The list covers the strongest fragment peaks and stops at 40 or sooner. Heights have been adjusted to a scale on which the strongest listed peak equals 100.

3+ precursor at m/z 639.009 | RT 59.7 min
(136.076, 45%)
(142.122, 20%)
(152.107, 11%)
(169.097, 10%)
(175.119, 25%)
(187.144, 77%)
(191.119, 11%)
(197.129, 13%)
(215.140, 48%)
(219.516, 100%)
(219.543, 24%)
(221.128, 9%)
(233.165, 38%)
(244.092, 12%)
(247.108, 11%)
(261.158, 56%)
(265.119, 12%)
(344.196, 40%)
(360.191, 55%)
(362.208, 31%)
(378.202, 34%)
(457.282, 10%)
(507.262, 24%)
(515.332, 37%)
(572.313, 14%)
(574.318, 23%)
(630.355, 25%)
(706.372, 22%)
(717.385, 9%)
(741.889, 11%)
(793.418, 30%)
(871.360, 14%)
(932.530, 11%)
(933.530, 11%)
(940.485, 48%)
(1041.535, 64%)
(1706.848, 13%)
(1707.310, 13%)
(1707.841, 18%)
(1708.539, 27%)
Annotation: y1 +R (175.119), y5 (515.332), y6 +D (630.355), y7 +Y (793.418), y8 +F (940.485), y9 +T (1041.535), y12++ +ANK(cam) (706.372), y13++ +A (741.889), b2 +LT (215.140), b3 +F (362.208), b2-H2O (197.129), b3-H2O (344.196), a2 (187.144), imm(Y) (136.076)
Shortlist:
1. LTFAAANK(cam)TFYDAAVVR	fair, 70%
Neutral mass: 1914.005 Da

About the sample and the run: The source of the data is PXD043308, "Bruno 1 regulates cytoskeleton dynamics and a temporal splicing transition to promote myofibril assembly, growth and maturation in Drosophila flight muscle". Sample species: Drosophila melanogaster. Sample details: material: flight muscle. Peptides were produced with trypsin as the protease. The instrument in this experiment was Q Exactive HF; ions were fragmented by HCD.